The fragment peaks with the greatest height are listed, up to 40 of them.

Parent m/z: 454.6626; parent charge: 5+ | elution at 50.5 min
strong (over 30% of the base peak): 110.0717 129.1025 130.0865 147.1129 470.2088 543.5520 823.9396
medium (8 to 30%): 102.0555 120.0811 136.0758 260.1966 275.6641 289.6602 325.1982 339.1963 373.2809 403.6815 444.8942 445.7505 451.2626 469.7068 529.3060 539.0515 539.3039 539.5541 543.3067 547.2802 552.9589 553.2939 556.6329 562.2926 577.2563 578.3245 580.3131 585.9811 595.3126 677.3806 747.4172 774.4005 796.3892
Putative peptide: VGHRQVVNMIRQGGNHLILK
Conf.: 90%
Modified residues: none; Error: +0.7 ppm; Explained intensity: 50%; Bond coverage: 9 of 19; Precursor neutral mass: 2268.277 Da
Annotation:
mz,ion
147.1129,y1
260.1966,y2
373.2809,y3
747.4172,y13²⁺
578.3245,b5
289.6602,b5²⁺
677.3806,b6
339.1963,b6²⁺
445.7505,b8²⁺
823.9396,b15²⁺
595.3126,b16³⁺
130.0865,y1-NH3
129.1025,a2
451.2626,precursor-NH3⁵⁺
110.0717,immonium H

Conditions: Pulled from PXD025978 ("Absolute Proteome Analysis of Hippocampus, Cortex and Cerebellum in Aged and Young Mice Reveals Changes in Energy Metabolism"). Source species: Mus musculus. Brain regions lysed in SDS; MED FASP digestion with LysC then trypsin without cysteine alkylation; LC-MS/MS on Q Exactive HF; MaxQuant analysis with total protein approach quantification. Sample conditions: strain: C57BL/10J; extract: SDS lysate, MED FASP LysC and trypsin digest. Digestion protease: trypsin. Instrument = Q Exactive HF; fragmentation = HCD.